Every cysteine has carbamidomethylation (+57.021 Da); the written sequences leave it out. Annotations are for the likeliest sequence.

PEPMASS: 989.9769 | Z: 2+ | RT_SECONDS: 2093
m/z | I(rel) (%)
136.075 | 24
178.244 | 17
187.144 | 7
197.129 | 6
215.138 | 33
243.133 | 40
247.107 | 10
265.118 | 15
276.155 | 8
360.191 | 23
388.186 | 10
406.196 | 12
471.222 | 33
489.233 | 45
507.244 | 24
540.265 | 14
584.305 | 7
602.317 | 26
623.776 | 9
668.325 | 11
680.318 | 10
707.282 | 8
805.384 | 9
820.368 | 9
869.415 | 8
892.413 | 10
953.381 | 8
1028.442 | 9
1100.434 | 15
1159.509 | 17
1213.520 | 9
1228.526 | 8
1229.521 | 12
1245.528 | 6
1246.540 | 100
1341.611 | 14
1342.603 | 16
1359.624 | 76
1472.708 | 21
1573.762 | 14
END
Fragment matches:
y2 276.155
y4 540.265
y5 668.325
y6 805.384
y7 892.413
y9 1159.509
y10 1246.540
y10^2 623.776
y11 1359.624
y11^2 680.318
y12 1472.708
y13 1573.762
b2 243.133
b3 406.196
b4 507.244
y8-NH3 1028.442
y10-H2O 1228.526
y10-NH3 1229.521
y11-H2O 1341.611
y11-NH3 1342.603
b3-H2O 388.186
b4-H2O 489.233
b5-H2O 602.317
a2 215.138
int YT-H2O 247.107
int YT 265.118
immonium Y 136.075
Putative IDs:
#1 ELYTIISNH(ox)SHQTYEK (0.75)
Measured neutral mass: 1977.939 Da

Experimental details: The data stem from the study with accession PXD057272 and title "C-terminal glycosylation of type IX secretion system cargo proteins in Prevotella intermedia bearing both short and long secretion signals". Taxonomy: Prevotella intermedia ATCC 25611 = DSM 20706. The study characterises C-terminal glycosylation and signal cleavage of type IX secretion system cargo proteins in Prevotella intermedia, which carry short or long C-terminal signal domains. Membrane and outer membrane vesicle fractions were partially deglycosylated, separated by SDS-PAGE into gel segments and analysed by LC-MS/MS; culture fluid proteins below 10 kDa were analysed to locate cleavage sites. Sample conditions: strain: ATCC 25611; medium: brain-heart infusion and tryptic soy broth with hemin, vitamin K and cysteine; time: 24 h growth. Digestion protease: trypsin. Acquisition details: instrument Orbitrap Fusion Lumos, fragmentation HCD.